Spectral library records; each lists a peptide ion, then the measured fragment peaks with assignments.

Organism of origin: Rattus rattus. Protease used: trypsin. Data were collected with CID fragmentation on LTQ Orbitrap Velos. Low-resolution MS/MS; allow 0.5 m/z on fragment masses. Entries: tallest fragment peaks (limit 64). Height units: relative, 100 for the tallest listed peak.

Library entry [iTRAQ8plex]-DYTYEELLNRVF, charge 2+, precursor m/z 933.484
420.32 <97.2> "b1"
421.33 <13.5> "y3"
535.30 <13.4> "y4"
555.35 <8.4> "a2"
583.36 <16.5> "b2"
648.46 <16.9> "y5"
666.46 <12.7> "b3-H2O"
684.47 <13.6> "b3"
761.59 <36.3> "y6"
762.58 <14.7> "y6+i"
787.76 <10.6>
792.73 <10.3>
801.68 <94.0> "b10²⁺"
819.61 <7.3> "a4"
829.51 <11.4> "b4-H2O"
837.04 <11.2>
837.69 <10.7>
847.51 <13.9> "b4"
851.30 <54.1> "b11²⁺"
852.18 <7.9>
860.22 <21.1>
872.60 <8.7> "y7-H2O"
873.66 <7.6>
890.61 <41.7> "y7"
891.64 <14.4> "y7+i"
976.58 <36.3> "b5"
977.56 <13.1> "b5+i"
991.12 <25.6>
991.81 <10.5>
1019.66 <23.9> "y8"
1020.63 <14.0> "y8+i"
1071.62 <17.0>
1104.88 <10.6>
1105.58 <42.9> "b6"
1106.56 <17.1> "b6+i"
1175.99 <8.6>
1182.66 <42.9> "y9"
1183.67 <21.4> "y9+i"
1218.60 <32.8> "b7"
1219.58 <14.2> "b7+i"
1247.88 <7.1>
1283.68 <37.3> "y10"
1284.67 <23.0> "y10+i"
1331.68 <17.8> "b8"
1332.64 <9.7> "b8+i"
1428.67 <7.8>
1429.67 <11.5>
1446.72 <100.0> "y11"
1447.69 <74.2> "y11+i"
1448.68 <8.5>
1543.66 <7.3>
1544.79 <10.5>
1561.71 <88.2>
1562.69 <63.6>
1563.70 <8.5>
1645.71 <7.1>
1647.73 <17.0>
1648.71 <10.1>
1719.83 <13.4>
1720.90 <10.7>
1721.81 <15.1>
1722.82 <13.3>
1723.82 <13.2>
1724.81 <13.2>
Certainty: confident